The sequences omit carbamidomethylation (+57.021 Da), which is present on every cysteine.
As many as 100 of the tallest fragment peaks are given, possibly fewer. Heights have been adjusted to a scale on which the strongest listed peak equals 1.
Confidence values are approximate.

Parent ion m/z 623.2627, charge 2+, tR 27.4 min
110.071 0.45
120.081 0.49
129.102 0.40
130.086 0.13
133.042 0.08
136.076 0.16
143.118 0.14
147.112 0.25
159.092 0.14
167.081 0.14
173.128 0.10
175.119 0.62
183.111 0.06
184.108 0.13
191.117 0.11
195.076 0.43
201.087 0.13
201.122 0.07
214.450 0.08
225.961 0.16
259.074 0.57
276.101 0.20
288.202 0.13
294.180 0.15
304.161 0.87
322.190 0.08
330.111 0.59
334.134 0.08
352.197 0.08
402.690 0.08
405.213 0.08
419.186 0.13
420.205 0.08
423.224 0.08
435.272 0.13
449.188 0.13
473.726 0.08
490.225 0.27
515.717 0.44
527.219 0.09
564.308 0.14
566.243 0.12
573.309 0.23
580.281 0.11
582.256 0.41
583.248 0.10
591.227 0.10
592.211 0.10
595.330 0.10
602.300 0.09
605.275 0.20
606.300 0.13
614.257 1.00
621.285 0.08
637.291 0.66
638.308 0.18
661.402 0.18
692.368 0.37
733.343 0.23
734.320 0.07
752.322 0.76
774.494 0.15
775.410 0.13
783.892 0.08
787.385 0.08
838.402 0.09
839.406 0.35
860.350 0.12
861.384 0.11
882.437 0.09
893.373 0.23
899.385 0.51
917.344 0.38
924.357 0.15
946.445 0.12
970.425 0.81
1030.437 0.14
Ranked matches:
#1 QM[+15.9949]AFDFADER: very strong, 99%
Modified residues: oxidation on M2 | Elemental formula: C53H76N14O19S | Theoretical neutral mass: 1244.5132 Da | Cleavages seen: 8 of 9 | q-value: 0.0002 | Measured neutral mass: 1244.511 Da
Peak annotations: 175.119: y1, 304.161: y2, 419.186: y3, 490.225: y4, 637.291: y5, 752.322: y6, 899.385: y7, 970.425: y8, 276.101: b2, 259.074: b2-NH3, 330.111: b3-NH3, 591.227: b5-H2O, 592.211: b5-NH3, 924.357: b8-H2O, 614.257: precursor-H2O 2+, 120.081: imm. F
Probable co-eluting peptide: KEEDGDDAGLM[+15.9949]QEFIR, charge 3, m/z 623.62; its peaks: 288.202: y2, 435.272: y3, 692.368: y5, 839.406: y6, 917.344: b9, 1030.437: b10

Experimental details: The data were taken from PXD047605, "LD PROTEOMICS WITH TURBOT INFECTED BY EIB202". Taxon: Scophthalmus maximus. Protein digestion was performed with trypsin. Run on Q Exactive HF, fragmented with HCD.